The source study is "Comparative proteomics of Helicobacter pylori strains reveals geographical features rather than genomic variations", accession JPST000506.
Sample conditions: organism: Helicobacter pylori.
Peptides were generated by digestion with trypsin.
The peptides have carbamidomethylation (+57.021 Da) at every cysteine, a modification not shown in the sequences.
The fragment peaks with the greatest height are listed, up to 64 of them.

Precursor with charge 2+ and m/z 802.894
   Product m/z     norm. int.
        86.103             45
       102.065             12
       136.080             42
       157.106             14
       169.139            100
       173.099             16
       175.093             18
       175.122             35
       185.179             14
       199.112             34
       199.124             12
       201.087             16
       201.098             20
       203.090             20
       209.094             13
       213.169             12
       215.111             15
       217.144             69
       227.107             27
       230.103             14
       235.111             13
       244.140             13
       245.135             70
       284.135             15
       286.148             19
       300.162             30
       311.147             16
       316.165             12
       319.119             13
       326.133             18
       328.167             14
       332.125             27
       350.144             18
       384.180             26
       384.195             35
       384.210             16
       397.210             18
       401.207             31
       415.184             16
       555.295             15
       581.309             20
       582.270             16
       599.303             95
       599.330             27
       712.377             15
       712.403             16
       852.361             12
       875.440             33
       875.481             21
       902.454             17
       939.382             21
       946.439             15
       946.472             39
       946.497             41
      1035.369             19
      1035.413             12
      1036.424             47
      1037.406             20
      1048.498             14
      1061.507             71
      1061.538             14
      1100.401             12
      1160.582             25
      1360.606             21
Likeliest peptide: LMAEVDAYIPTPER [99%]
PTMs: none | Chemical formula: C71H113N17O23S | Bond coverage: 10 of 13 | Protein: Elongation factor Tu (tuf, P56003) | Residues: 197-210 | Neutral mass: 1603.773 Da | Residues the ladder does not order: L1-M2, P10-T11, P12-E13
Explained peaks: 175.122 [y1+], 401.207 [y3+], 599.303 [y5+], 712.403 [y6+], 875.481 [y7+], 946.497 [y8+], 1061.538 [y9+], 1160.582 [y10+], 245.135 [b2+], 316.165 [b3+], 157.106 [y1-H2O+], 286.148 [y2-H2O+], 384.195 [y3-NH3+], 581.309 [y5-H2O+], 582.270 [y5-NH3+], 217.144 [a2+], 332.125 [internal MAE], 415.184 [internal AEVD]